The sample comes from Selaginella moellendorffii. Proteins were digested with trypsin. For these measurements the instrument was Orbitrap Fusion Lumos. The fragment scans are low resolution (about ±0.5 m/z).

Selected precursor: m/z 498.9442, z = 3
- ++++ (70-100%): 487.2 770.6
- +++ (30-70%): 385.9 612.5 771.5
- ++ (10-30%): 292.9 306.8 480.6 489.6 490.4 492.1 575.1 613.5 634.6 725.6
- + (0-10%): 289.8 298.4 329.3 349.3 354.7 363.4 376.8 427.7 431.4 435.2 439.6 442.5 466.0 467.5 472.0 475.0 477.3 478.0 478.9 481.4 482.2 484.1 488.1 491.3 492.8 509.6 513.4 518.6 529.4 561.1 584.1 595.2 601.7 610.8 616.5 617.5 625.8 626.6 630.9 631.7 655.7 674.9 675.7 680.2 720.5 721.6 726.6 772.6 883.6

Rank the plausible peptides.
VKGNNVIPNQHFK (99%)

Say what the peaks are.
b6++	306.8
b7++	363.4
y6++	385.9
y3	431.4
y7++	442.5
y8++	492.1
b5	513.4
b6	612.5
b6 13C	613.5
y11++	634.6
b7	725.6
b7 13C	726.6
y6	770.6
y6 13C	771.5
y7	883.6

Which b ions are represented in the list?
b5, b6 and b7.